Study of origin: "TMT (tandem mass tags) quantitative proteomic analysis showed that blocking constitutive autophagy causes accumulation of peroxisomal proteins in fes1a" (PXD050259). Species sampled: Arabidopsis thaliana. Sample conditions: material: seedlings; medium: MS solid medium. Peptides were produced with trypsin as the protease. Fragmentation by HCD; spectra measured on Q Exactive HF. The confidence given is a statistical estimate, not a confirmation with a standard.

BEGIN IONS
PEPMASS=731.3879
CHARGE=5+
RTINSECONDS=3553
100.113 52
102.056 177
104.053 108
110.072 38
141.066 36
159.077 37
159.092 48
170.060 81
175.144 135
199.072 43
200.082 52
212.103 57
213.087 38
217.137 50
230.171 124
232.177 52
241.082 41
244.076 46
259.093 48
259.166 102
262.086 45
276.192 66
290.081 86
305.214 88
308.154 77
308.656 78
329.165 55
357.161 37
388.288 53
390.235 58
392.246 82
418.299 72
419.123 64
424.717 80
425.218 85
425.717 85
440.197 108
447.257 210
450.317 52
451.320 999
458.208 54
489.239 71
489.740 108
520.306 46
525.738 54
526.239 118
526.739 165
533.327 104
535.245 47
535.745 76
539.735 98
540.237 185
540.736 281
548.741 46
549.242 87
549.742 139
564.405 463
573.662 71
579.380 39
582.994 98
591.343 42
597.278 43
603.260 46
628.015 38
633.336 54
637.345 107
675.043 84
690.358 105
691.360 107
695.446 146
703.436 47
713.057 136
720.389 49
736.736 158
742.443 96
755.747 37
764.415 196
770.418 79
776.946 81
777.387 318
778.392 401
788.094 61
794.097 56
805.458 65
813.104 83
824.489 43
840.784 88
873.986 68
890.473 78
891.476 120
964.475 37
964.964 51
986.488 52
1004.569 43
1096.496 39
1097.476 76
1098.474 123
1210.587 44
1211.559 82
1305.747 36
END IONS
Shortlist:
- [+304.2071]-SQAETGEIK[+304.2071]GHYLNATAGTC[+57.0215]EEMIK[+304.2071] at M+2 (tentative)
- [+304.2071]-SQAETGEIK[+304.2071]GHYLNATAGTC[+57.0215]EEMLK[+304.2071] at M+2 (tentative)
The sequence fits with Ile and with Leu.
Interpreted peaks (best match): imm(E) = 102.056 | imm(M) = 104.053 | imm(H) = 110.072 | tag ion = 305.214 | b1 = 392.246 | internal C[+57.0215]EE = 419.123 | y1 = 451.320 | b2 = 520.306 | y2 = 564.405 | b11³⁺ = 582.994 | b3 = 591.343 | b12³⁺ = 637.345 | b13³⁺ = 675.043 | y3 = 695.446 | b14³⁺ = 713.057 | b4 = 720.389 | b15³⁺ = 736.736 | b16³⁺ = 770.418 | b9²⁺ = 776.946 | b17³⁺ = 794.097 | b10²⁺ = 805.458 | b18³⁺ = 813.104 | y4 = 824.489 | b11²⁺ = 873.986